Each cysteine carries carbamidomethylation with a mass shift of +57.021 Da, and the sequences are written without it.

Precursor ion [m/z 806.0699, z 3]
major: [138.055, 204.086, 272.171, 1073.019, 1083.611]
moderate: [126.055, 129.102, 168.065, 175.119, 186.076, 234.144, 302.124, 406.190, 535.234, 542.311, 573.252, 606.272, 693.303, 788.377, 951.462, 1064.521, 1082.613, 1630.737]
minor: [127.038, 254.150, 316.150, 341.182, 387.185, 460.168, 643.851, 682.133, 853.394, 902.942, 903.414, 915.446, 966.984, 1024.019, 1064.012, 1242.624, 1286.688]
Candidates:
  VTDAKGESDTDRTTVEVKPDPR (confidence 90%)
Modifications: none | Chemical formula: C99H166N30O40 | Bond coverage: 8 of 21 | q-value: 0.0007 | Measured neutral mass: 2415.188 Da
Annotated peaks: 175.119 y1, 272.171 y2, 951.462 y17++, 316.150 b3, 387.185 b4, 788.377 b8, 853.394 b16++, 966.984 b18++, 1073.019 b20++, 1064.012 b20-H2O++, 341.182 int. KPD, 1064.521 b20-H2O++ isotope

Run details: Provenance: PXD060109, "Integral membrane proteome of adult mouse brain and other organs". The sample analysed here came from Mus musculus. Sample conditions: genotype: wild type; material: intestine; extract: integral membrane fraction (carbonate-extracted); time: adult. The digest was prepared with trypsin.